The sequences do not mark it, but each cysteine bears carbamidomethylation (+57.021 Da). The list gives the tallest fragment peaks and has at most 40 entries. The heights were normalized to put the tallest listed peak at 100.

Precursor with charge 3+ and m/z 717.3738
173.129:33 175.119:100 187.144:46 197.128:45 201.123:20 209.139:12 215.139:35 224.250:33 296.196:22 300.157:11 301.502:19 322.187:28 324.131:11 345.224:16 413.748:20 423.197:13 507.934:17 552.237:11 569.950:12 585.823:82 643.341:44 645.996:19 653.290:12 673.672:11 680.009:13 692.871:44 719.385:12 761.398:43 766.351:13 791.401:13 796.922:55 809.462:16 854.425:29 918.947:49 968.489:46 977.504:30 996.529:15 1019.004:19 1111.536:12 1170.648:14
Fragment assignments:
m/z 175.119: y1
m/z 413.748: y7²⁺
m/z 1170.648: y10
m/z 585.823: y10²⁺
m/z 643.341: y11²⁺
m/z 692.871: y12²⁺
m/z 761.398: y13²⁺
m/z 796.922: y14²⁺
m/z 854.425: y15²⁺
m/z 918.947: y16²⁺
m/z 968.489: y17²⁺
m/z 645.996: y17³⁺
m/z 1019.004: y18²⁺
m/z 215.139: b2
m/z 809.462: y7-NH3
m/z 197.128: b2-H2O
m/z 296.196: b3-H2O
m/z 187.144: a2
m/z 173.129: internal TV-CO
m/z 201.123: internal TV
m/z 324.131: internal DAH
m/z 423.197: internal DAHV
Candidate: ITVEDAHVDWSAPALRVDR
Estimated confidence: 99%
Modifications: none
Chemical formula: C94H148N28O30
Calculated monoisotopic mass: 2149.0916 Da
Precursor error: +3.7 ppm
Explained intensity: 74%
Bonds covered: 11 of 18
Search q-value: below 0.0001

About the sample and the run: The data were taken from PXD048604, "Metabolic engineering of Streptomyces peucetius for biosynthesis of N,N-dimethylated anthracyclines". The biological material was derived from Streptomyces peucetius subsp. caesius. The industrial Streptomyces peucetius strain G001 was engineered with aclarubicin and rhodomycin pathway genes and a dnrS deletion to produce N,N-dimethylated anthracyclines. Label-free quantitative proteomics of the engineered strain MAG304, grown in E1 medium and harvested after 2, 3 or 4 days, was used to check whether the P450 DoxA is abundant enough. Protease for the digest: trypsin. Instrument: Q Exactive HF (fragmentation by HCD).